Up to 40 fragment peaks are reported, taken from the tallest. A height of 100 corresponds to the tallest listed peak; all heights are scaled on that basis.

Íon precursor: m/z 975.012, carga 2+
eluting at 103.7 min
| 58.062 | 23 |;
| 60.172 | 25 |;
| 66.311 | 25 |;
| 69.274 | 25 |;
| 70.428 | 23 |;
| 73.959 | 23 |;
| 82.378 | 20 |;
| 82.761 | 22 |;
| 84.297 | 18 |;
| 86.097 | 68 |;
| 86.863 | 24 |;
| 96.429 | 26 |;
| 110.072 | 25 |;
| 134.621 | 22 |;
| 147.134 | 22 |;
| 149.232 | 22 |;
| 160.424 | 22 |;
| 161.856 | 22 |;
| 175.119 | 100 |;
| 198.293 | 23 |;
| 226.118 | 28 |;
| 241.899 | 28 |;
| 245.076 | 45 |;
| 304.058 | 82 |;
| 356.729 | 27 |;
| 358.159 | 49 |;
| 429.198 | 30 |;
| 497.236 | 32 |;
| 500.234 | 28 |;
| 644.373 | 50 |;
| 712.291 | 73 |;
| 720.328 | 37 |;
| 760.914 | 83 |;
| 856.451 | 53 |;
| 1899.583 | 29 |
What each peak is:
- 175.119: y1+ +R
- 644.373: y5+
- 856.451: y7+ +PD
- 760.914: y13++
- 245.076: b2+ +ED
- 358.159: b3+ +I
- 429.198: b4+ +A
- 720.328: b7+ +PGH
- 226.118: int(APG)
- 86.097: immonium L/I
- 110.072: immonium H
Plausible peptides:
  EDIAPGHFIIPDQIIDR [good, 90%]
PTMs: none; Molecular formula: C88H137N23O27; Calculated monoisotopic mass: 1948.0054 Da; Matched intensity: 45%; Protein's organism: Cryptococcus neoformans; Order not shown by the fragments: E1-D2, P5-H7, F8-I10, P11-D12, Q13-D16

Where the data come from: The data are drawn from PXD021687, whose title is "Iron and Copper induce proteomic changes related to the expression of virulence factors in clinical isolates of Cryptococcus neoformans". The sample was sourced from Cryptococcus neoformans VNI. Cells were broken by bead beating in lysis buffer and the cytoplasmic extract was cleaned on a concentrator gel. Proteins were reduced, alkylated and digested in-gel with trypsin. Label-free nanoLC-MS/MS was run on an EASY-nLC1000 with a Q Exactive HF. Experimental condition: strain: clinical isolate 2807 (VNI); material: cytoplasmic protein extract of yeast cells; medium: minimal medium. Proteins were digested with trypsin. The instrument in this experiment was Q Exactive HF.